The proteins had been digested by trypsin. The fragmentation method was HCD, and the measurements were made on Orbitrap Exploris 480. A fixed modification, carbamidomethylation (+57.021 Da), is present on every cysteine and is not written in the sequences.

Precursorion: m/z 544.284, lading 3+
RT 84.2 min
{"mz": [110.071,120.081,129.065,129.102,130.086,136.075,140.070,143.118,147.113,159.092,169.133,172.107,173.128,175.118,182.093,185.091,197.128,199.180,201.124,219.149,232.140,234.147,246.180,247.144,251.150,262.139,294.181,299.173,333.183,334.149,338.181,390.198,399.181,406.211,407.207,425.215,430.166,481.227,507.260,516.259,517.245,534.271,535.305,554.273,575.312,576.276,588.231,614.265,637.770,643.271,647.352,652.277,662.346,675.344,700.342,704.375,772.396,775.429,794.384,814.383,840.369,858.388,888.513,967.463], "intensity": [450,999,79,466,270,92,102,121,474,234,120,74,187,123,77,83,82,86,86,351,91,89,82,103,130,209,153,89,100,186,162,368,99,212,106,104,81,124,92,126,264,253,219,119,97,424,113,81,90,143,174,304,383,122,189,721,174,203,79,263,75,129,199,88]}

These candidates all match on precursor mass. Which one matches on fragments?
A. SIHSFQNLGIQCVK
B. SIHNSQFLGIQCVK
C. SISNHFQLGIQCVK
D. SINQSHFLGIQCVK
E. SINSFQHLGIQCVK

SIHSFQNLGIQCVK, option A. Count the b and y ions that match: 12 for A, 10 for B, 9 for C, 9 for D and 9 for E.

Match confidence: 0.99
Assigned peaks: 120.081 (imm. F), 704.375 (y6), 147.113 (y1), 129.102 (y1-H2O), 110.071 (imm. H), 130.086 (y1-NH3), 517.245 (y4-NH3), 814.383 (b7), 534.271 (y4), 406.211 (y3), 700.342 (b6), 173.128 (a2), 647.352 (y5), 772.396 (y13++), 338.181 (b3), 251.150 (internal IH), 516.259 (y4-H2O), 554.273 (b5-H2O), 407.207 (b4-H2O), 425.215 (b4), 399.181 (b7-NH3++), 299.173 (internal GIQ), 967.463 (b9-NH3), 201.124 (b2), 246.180 (y2)
Probably co-isolated: FVIHCNSPVWGADK (3+, m/z 543.93): 247.144 (b2), 262.139 (y2), 390.198 (y4), 576.276 (y5), 675.344 (y6), 858.388 (b7)